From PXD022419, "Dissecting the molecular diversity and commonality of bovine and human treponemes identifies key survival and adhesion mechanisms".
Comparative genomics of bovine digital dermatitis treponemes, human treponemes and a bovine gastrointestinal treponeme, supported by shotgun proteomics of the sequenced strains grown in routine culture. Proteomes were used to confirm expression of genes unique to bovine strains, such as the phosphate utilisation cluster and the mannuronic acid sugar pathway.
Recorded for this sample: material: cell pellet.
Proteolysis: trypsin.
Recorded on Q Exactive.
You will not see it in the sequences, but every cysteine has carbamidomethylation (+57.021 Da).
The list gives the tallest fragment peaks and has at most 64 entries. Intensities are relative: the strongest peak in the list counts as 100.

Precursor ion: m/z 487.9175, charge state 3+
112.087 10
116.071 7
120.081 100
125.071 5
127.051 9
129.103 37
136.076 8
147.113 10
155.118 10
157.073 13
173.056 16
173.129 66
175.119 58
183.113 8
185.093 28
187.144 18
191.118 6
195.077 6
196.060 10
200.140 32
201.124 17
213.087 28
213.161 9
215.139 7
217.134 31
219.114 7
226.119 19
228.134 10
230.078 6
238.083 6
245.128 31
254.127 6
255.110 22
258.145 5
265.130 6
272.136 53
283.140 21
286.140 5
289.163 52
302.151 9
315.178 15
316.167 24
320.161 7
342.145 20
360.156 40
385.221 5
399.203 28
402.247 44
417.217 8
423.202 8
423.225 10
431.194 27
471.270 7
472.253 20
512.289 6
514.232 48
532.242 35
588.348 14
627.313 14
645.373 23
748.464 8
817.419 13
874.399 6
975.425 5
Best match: DPFATIGN[Deamidated]GVSLNR
ID confidence: 0.95
Modifications: deamidation on N8
Formula: C63H100N18O22
Share of listed intensity explained: 77%
Precursor neutral mass: 1460.731 Da
Residues whose order the peaks leave open: D1-P2, G7-N8, V10-S11
Ions assigned: 175.12 y1+, 289.16 y2+, 402.25 y3+, 588.35 y5+, 645.37 y6+, 817.42 y8+, 213.09 b2+, 360.16 b3+, 431.19 b4+, 532.24 b5+, 874.40 b9+, 272.14 y2-NH3+, 385.22 y3-NH3+, 471.27 y4-H2O+, 472.25 y4-NH3+, 195.08 b2-H2O+, 342.15 b3-H2O+, 514.23 b5-H2O+, 627.31 b6-H2O+, 185.09 a2+, 173.06 internal-GN[Deamidated], 173.13 internal-SL-CO, 183.11 internal-SL-H2O, 187.14 internal-TI-CO, 191.12 internal-FA-CO, 200.14 internal-LN-CO, 201.12 internal-SL, 215.14 internal-TI, 217.13 internal-PF-CO, 219.11 internal-FA, 228.13 internal-LN, 230.08 internal-GN[Deamidated]G, 245.13 internal-PF, 286.14 internal-IGN[Deamidated], 302.15 internal-FAT-H2O, 316.17 internal-PFA, 320.16 internal-FAT, 417.22 internal-PFAT, 112.09 immonium R-NH3, 120.08 immonium F